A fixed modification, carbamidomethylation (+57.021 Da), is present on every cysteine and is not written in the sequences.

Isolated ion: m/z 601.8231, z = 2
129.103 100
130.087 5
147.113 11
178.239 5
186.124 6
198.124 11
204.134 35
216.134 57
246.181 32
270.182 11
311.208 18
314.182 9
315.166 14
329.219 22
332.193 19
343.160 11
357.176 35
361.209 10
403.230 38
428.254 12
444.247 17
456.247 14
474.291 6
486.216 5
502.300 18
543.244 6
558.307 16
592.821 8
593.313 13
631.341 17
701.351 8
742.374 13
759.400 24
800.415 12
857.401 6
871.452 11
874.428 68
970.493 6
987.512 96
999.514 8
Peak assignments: y1 +K at 147.113, y2 +G at 204.134, y3 +Q at 332.193, y4 +A at 403.230, y5 +V at 502.300, y6 +E at 631.341, y7 +Q at 759.400, y8 +D at 874.428, y9 +L at 987.512, y10^2+ +K at 558.307, b2 +SK at 216.134, b3 +L at 329.219, b4 +D at 444.247, b6 +QE at 701.351, b7 +V at 800.415, b8 +A at 871.452, b9 +Q at 999.514, y1-18 at 129.103, y1-17 at 130.087, y2-18 at 186.124, y3-18 at 314.182, y3-17 at 315.166, y7-17 at 742.374, y8-17 at 857.401, y9-17 at 970.493, b2-18 at 198.124, b3-18 at 311.208, precursor-18^2+ at 592.821, precursor-17^2+ at 593.313, LDQ internal at 357.176
Putative peptide: SKLDQEVAQGK [99%]
Molecular formula: C50H87N15O19
Calculated mass: 1201.6303 Da
Error: +1.1 ppm
Cleavages seen: 10 of 10
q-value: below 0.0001

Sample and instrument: The sample was obtained from Moorella thermoacetica ATCC 39073. Sample details: strain: ATCC 39073. Cleaved with trypsin. Data were collected with HCD fragmentation on Orbitrap Fusion Lumos.